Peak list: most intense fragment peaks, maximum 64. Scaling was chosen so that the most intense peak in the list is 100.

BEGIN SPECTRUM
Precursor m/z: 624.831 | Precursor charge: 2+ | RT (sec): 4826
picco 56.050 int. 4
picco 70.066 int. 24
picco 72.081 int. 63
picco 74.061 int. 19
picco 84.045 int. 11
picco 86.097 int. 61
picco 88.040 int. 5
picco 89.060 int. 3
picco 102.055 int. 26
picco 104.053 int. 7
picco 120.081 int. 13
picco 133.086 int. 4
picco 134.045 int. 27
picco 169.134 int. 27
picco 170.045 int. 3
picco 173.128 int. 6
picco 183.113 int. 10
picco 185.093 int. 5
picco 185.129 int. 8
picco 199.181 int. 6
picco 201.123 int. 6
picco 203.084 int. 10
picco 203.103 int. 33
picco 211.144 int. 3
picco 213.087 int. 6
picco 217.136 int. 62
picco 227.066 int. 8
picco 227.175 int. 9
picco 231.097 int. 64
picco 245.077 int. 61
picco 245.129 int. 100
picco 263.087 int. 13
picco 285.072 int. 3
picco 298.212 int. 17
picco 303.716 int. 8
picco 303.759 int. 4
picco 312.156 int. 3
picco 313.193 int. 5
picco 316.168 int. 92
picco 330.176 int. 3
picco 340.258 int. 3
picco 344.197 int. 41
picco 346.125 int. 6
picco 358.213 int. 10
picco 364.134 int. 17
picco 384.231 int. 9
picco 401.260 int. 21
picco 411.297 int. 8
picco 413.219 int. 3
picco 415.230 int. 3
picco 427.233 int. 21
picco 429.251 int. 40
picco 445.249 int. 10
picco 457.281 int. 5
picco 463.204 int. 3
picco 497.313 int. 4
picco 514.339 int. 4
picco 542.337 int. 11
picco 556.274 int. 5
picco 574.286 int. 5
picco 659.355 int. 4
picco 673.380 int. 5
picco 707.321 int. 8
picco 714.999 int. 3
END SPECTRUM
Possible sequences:
- IMALLPFVTED (99%)
Mods: none
Calculated monoisotopic mass: 1247.6472 Da
Matched intensity: 85%
Bonds covered: 8 of 10
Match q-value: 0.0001
Residues whose order the peaks leave open: I1-M2, P6-F7
Interpreted peaks: 70.066 is Imm-P, 72.081 is Imm-V, 74.061 is Imm-T, 84.045 is Imm-E-H2O, 86.097 is Imm-L/I, 88.040 is Imm-D, 102.055 is Imm-E, 104.053 is Imm-M, 120.081 is Imm-F, 134.045 is y1, 173.128 is internal VT-CO, 183.113 is internal VT-H2O, 185.129 is internal AL, 199.181 is internal LL-CO, 201.123 is internal VT, 203.084 is internal MA, 203.103 is internal TE-CO, 211.144 is internal LP, 213.087 is internal TE-H2O, 217.136 is a2, 227.175 is internal LL, 231.097 is internal TE, 245.077 is y2-H2O, 245.129 is b2, 263.087 is y2, 298.212 is internal ALL, 316.168 is b3, 344.197 is internal PFV, 346.125 is y3-H2O, 358.213 is internal LPF, 364.134 is y3, 401.260 is a4, 429.251 is b4, 457.281 is internal LPFV, 463.204 is y4, 514.339 is a5, 542.337 is b5, 574.286 is internal PFVTE, 707.321 is y6

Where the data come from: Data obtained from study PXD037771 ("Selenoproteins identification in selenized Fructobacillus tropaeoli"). The biological material was derived from Fructobacillus tropaeoli. The sample: strain: CRL 2034; material: cell-free extract; medium: MRSf; time: 24 h growth; extract: size-exclusion chromatography selenium peak fraction, trypsin digest. The protease used was trypsin. The instrument in this experiment was Q Exactive HF; ions were fragmented by HCD.